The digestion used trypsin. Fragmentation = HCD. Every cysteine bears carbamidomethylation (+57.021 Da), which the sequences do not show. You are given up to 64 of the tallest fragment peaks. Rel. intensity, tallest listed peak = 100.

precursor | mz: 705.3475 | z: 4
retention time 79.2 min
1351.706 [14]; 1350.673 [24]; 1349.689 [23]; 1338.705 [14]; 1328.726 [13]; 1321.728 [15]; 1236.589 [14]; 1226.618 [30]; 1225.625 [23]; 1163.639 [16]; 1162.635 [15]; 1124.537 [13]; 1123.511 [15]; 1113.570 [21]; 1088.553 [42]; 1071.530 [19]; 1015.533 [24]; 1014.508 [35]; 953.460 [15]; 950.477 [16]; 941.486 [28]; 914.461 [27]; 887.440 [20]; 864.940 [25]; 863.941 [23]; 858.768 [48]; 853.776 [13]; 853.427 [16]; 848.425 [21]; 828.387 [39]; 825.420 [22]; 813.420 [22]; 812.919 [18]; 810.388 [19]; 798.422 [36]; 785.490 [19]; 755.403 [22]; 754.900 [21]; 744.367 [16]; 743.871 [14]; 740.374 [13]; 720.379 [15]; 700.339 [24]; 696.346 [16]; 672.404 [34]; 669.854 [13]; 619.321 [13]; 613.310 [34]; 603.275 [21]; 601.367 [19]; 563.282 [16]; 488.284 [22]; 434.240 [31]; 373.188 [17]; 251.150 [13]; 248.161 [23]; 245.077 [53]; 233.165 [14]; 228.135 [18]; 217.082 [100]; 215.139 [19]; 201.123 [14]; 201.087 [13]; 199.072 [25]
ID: DETTRPQYTMSGILHFIQHEWTK, 98%
PTMs: none
Monoisotopic mass: 2817.3544 Da
Precursor mass error: +2.3 ppm
Matched intensity: 47%
Measured neutral mass: 2817.361 Da
Annotation: 248.161 [y2], 434.240 [y3], 563.282 [y4], 941.486 [y7], 1088.553 [y8], 1225.625 [y9], 613.310 [y9²⁺], 1338.705 [y10], 669.854 [y10²⁺], 754.900 [y12²⁺], 798.422 [y13²⁺], 863.941 [y14²⁺], 914.461 [y15²⁺], 858.768 [y21³⁺], 245.077 [b2], 603.275 [b5], 828.387 [b7], 1071.530 [y8-NH3], 217.082 [a2], 251.150 [LH internal], 755.403 [y12²⁺ iso1], 1226.618 [y9 iso1]